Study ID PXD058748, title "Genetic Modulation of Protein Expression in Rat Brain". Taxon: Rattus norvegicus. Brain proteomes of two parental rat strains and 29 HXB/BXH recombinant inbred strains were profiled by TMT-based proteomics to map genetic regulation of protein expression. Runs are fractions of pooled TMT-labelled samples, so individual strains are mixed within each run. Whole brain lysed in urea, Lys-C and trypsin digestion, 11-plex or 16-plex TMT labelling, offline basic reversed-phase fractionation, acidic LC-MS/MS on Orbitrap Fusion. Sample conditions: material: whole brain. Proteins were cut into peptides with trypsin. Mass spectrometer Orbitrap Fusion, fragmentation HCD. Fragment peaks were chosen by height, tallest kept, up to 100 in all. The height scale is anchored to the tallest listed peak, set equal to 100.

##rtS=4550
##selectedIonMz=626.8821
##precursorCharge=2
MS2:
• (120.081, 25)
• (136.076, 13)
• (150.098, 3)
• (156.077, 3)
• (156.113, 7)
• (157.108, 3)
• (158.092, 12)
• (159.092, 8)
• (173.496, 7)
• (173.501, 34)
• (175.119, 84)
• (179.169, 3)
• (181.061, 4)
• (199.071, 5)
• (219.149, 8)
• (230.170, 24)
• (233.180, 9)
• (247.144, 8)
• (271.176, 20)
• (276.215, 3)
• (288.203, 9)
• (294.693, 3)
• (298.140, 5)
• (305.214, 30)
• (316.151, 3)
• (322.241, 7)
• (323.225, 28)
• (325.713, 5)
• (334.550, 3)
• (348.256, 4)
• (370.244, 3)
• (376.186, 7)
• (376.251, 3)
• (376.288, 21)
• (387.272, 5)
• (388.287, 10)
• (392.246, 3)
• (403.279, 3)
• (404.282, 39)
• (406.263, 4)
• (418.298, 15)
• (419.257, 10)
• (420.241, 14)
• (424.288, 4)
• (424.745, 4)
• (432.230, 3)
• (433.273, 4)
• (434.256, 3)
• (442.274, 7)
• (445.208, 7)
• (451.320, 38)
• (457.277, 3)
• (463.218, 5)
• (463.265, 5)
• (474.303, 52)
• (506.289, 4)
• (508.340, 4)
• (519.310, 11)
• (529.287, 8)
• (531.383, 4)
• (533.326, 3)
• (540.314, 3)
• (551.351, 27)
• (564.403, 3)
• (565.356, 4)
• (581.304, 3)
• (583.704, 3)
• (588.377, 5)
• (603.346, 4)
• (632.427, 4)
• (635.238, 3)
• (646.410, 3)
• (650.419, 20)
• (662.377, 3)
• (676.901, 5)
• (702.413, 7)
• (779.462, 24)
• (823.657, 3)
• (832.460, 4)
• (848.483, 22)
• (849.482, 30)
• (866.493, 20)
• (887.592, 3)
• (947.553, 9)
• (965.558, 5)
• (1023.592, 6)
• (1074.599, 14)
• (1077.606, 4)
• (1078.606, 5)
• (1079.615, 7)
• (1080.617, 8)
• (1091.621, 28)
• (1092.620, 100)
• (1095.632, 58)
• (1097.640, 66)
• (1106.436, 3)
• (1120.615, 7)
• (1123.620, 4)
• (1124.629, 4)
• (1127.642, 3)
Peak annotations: [(175.119, "y1"), (288.203, "y2"), (387.272, "y3"), (474.303, "y4"), (603.346, "y5"), (702.413, "y6"), (849.482, "y7"), (404.282, "b1"), (551.351, "b2"), (650.419, "b3"), (779.462, "b4"), (866.493, "b5"), (965.558, "b6"), (157.108, "y1-H2O"), (158.092, "y1-NH3"), (271.176, "y2-NH3"), (370.244, "y3-NH3"), (457.277, "y4-NH3"), (832.460, "y7-NH3"), (848.483, "b5-H2O"), (947.553, "b6-H2O"), (376.288, "a1"), (298.140, "internal VES-H2O"), (316.151, "internal VES"), (376.186, "internal FVE"), (463.218, "internal FVES"), (120.081, "immonium F"), (305.214, "whole tag")]
Proposed peptide: [TMTpro]-VFVESVLR (99%)
Formula: C52[13C]7H98N12[15N]2O15 | Share of listed intensity explained: 41% | Bond coverage: 7 of 7 | Measured neutral mass: 1251.750 Da